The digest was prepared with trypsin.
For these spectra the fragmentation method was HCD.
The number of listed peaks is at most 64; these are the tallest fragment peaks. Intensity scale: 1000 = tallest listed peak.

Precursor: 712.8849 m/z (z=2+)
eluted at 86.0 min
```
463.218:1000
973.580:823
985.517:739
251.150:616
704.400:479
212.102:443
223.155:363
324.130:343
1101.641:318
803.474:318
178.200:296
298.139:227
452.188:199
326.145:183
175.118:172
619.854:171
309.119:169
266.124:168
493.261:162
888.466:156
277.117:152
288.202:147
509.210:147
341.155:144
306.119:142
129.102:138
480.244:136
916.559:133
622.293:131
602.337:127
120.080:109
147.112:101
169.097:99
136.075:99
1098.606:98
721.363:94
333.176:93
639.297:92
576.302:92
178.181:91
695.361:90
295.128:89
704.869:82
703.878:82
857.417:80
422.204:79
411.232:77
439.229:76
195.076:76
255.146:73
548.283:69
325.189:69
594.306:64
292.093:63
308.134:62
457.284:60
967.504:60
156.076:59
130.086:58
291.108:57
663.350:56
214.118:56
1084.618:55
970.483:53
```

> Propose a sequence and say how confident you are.
ADHQGIVPAVYVR 99%

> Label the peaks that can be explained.
m/z 175.118: y1
m/z 803.474: y7
m/z 916.559: y8
m/z 973.580: y9
m/z 1101.641: y10
m/z 619.854: y11^2
m/z 324.130: b3
m/z 452.188: b4
m/z 509.210: b5
m/z 622.293: b6
m/z 721.363: b7
m/z 1084.618: y10-17
m/z 306.119: b3-18
m/z 703.878: precursor-18^2
m/z 136.075: Imm-Y